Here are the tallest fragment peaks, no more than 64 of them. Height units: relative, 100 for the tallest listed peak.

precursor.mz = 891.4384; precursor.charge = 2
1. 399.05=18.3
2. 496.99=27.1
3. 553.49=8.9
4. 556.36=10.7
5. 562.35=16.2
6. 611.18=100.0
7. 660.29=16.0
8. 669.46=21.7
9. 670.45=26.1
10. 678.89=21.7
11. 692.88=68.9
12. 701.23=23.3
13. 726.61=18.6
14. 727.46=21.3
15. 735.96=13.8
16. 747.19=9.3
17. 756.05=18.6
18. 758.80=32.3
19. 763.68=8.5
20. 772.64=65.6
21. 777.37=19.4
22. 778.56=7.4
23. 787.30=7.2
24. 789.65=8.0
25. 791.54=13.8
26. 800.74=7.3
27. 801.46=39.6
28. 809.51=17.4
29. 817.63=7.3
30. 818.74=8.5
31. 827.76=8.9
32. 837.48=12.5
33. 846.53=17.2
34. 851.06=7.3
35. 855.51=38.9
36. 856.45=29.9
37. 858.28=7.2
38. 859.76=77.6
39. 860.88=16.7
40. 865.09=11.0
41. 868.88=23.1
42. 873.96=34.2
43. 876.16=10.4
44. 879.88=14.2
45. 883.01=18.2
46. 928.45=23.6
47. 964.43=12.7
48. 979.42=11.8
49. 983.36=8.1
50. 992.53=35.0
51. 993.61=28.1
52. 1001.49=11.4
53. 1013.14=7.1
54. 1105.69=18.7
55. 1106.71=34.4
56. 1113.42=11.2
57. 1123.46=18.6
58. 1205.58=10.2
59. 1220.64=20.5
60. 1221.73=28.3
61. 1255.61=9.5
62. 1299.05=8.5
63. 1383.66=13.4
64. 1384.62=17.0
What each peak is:
ion	m/z
y3	399.05
y9	1113.42
y11^2	670.45
y12^2	727.46
b3	556.36
b4	669.46
b5	726.61
b6	855.51
b7	992.53
b8	1105.69
b8^2	553.49
b9	1220.64
b9^2	611.18
b10	1383.66
b11^2	772.64
b6-H2O	837.48
b7 13C	993.61
Rank 1: [+229.1629]-VNIIGEHIDYC[+57.0215]GY
Confidence: secure
Modified residues: a TMT 6/10/11-plex tag on the N-terminus and carbamidomethylation on C11
Formula: C77[13C]4H121N18[15N]O24S
Calculated mass: 1780.8657 Da
Precursor error: -1.9 ppm
Matched intensity: 35%
Protein: N-acetylgalactosamine kinase (Galk2, Q5XIG6)
Location: 44-56
Organism: Rattus norvegicus
Measured neutral mass: 1780.862 Da
Cleavage: one end was not made by the enzyme
Order not shown by the fragments: G12-Y13

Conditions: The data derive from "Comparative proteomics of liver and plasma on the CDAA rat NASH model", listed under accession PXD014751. Taxon: Rattus norvegicus. Conditions of this sample: strain: Han Wistar (RjHan:WI); time: 12 weeks on diet; diet: CDAA and CSAA animals mixed in one TMT plex. The protease here was trypsin. Recorded with CID fragmentation (instrument: Orbitrap Fusion Lumos). Fragment masses are of low resolution, good to about 0.5 m/z.